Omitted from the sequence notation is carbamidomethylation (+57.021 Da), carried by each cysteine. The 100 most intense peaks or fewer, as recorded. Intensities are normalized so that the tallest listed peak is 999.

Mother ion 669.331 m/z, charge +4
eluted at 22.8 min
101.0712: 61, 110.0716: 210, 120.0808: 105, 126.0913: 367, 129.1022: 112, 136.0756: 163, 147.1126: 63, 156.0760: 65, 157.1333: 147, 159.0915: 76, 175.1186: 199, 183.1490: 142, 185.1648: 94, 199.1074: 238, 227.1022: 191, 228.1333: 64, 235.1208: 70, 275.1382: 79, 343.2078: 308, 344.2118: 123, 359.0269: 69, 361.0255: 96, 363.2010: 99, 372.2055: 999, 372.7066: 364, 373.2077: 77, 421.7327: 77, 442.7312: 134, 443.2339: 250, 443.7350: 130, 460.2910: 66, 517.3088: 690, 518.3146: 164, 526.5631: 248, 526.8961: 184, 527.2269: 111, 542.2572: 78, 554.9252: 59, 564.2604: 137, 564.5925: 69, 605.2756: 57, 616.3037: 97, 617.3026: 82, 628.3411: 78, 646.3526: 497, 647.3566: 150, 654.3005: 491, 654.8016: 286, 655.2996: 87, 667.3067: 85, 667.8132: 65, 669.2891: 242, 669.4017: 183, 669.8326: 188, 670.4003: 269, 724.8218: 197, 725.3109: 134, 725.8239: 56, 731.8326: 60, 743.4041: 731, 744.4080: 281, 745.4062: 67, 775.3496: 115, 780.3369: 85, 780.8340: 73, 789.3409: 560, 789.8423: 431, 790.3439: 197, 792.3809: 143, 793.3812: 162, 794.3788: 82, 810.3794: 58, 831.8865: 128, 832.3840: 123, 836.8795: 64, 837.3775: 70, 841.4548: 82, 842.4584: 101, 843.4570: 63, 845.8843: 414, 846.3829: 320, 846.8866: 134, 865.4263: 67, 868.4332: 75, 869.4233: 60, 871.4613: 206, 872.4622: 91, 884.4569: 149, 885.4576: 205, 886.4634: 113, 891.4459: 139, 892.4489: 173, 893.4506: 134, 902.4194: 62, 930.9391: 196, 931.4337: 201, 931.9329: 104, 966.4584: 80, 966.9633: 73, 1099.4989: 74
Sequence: NFHTHK(+43.01)GSFPHDELIGAPEGSVVR [likely, 80%]
Precursor neutral mass: 2673.295 Da
Assignments:
mz,ion
175.1186,y1
460.2910,y4
517.3088,y5
646.3526,y6
743.4041,y7
372.2055,y7(2+)
871.4613,y9
1099.4989,b9
667.3067,b11(2+)
724.8218,b12(2+)
789.3409,b13(2+)
526.5631,b13(3+)
845.8843,b14(2+)
564.2604,b14(3+)
902.4194,b15(2+)
930.9391,b16(2+)
966.4584,b17(2+)
628.3411,y6-18
363.2010,y7-18(2+)
780.3369,b13-18(2+)
836.8795,b14-18(2+)
199.1074,internal PE-28
227.1022,internal PE
110.0716,immonium H
120.0808,immonium F
372.7066,y7(2+) 13C
373.2077,y7(2+) 13C2
518.3146,y5 13C
526.8961,b13(3+) 13C
527.2269,b13(3+) 13C2
564.5925,b14(3+) 13C
647.3566,y6 13C
667.8132,b11(2+) 13C
744.4080,y7 13C
745.4062,y7 13C2
780.8340,b13-18(2+) 13C
789.8423,b13(2+) 13C
790.3439,b13(2+) 13C2
837.3775,b14-18(2+) 13C
846.3829,b14(2+) 13C
846.8866,b14(2+) 13C2
872.4622,y9 13C
931.4337,b16(2+) 13C
931.9329,b16(2+) 13C2
966.9633,b17(2+) 13C

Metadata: Organism(s): Streptomyces coelicolor. Conditions of this sample: strain: M145; material: mycelium cells; medium: TSB with 50 mM glucose; time: log phase, 2 days. Proteins were digested with trypsin. Measured on Q Exactive HF-X (HCD).